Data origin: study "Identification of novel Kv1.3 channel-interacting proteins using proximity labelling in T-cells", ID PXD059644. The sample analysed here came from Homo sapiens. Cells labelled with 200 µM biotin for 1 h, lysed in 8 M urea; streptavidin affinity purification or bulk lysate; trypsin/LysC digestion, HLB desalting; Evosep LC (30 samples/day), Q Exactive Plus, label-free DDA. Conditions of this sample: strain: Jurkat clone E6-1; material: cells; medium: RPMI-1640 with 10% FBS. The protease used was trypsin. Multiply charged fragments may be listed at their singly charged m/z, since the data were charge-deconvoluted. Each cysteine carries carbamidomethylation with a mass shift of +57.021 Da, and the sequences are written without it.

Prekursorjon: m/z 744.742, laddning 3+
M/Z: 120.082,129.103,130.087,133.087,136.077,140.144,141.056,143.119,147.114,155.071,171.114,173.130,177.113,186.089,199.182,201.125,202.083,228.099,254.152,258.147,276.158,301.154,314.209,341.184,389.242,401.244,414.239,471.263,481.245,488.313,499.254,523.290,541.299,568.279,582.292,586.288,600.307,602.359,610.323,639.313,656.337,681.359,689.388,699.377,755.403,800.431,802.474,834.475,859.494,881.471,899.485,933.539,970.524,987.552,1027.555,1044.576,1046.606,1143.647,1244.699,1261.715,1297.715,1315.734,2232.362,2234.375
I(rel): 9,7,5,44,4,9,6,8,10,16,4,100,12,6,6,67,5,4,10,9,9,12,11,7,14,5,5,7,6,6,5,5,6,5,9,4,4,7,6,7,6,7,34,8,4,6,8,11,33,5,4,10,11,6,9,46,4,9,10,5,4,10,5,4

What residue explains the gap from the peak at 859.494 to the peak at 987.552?
The gap comes to 128.058. The residue that fits is glutamine (Q), residue mass 128.059.

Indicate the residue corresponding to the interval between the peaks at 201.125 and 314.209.
The distance between the peaks is 113.084, which fits the residue mass of leucine or isoleucine (L/I), 113.084.

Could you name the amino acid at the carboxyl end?
Lysine, written K.

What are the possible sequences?
SILSSASATVATVGQGISNVIEK (confidence 99%)

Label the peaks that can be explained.
173.130 a2 | 201.125 b2 | 1044.576 y10 | 689.388 y6 | 859.494 y8 | 389.242 y3 | 301.154 int SNV | 314.209 b3 | 970.524 b11-H2O | 1244.699 y12 | 147.114 y1 | 1315.734 y13 | 276.158 y2 | 1027.555 y10-NH3 | 1143.647 y11 | 258.147 y2-H2O | 699.377 b8-H2O | 143.119 int VA-CO | 802.474 y7 | 602.359 y5 | 129.103 y1-H2O | 987.552 y9 | 541.299 b6-H2O | 800.431 b9-H2O | 186.089 int GQ | 488.313 y4 | 414.239 int ISNV | 202.083 int SN | 130.087 y1-NH3 | 401.244 b4 | 171.114 int VA | 1297.715 y13-H2O | 899.485 b10-H2O

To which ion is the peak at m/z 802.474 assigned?
m/z 802.474: y7, the last 7 residues (ISNVIEK), charge 1+.

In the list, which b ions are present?
b2, b3 and b4.

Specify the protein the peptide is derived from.
Protein FAM114A2 (FAM114A2, Q9NRY5), residues 91 to 113.